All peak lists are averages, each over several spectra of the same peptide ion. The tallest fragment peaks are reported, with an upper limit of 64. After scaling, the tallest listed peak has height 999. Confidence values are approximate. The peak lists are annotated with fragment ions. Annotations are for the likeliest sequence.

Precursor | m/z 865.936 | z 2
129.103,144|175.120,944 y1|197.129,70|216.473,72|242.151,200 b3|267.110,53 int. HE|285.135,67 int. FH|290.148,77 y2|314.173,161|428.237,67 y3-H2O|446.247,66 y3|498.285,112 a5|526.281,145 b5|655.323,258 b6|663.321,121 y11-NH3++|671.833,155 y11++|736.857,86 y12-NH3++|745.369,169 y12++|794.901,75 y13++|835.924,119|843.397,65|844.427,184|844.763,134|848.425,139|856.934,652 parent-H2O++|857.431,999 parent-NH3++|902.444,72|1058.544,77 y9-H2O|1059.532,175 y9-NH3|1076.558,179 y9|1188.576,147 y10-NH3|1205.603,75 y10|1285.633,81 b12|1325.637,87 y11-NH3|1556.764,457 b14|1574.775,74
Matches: {"AAVFHEGMSIIERDR": "almost certain"}
Molecular formula: C74H119N23O23S | Theoretical neutral mass: 1729.8570 Da | Protein's organism: Escherichia coli

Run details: Derived from Escherichia coli. The fragments were produced by HCD.